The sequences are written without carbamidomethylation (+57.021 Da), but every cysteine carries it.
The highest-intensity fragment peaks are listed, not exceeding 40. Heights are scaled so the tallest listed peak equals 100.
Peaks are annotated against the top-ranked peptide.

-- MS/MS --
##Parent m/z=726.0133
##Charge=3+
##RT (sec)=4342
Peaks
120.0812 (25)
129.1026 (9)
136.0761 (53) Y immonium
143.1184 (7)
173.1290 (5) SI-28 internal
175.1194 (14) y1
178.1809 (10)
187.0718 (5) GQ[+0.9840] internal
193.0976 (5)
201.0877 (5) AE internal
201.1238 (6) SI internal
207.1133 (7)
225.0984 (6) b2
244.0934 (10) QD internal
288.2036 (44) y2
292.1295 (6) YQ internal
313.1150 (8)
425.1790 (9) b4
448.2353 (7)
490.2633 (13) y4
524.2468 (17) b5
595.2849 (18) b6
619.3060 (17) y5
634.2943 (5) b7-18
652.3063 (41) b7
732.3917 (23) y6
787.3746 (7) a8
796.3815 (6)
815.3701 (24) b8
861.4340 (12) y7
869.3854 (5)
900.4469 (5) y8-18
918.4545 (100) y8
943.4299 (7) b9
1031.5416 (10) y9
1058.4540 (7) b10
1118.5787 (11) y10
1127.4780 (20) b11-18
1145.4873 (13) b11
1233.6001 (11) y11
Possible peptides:
1. HSAEVAGYQDSIGQ[+0.9840]LESDLR, probability 99%
Modifications: deamidation on Q14
Molecular formula: C91H142N26O36
Intensity explained: 86%
Bond coverage: 16 of 19
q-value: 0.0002
Source protein: Alpha-internexin (Ina, P46660)
Position in protein: 347-366
Neutral mass: 2175.018 Da
Stretches of unproven order: H1-S2, A3-E4, S17-D18

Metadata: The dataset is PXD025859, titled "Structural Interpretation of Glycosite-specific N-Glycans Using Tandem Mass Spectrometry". Conditions of this sample: organism: Mus musculus; material: brain; treatment: sialidase. Cleavage enzyme: trypsin. Fragment spectra were generated by HCD and measured on Orbitrap Fusion Lumos.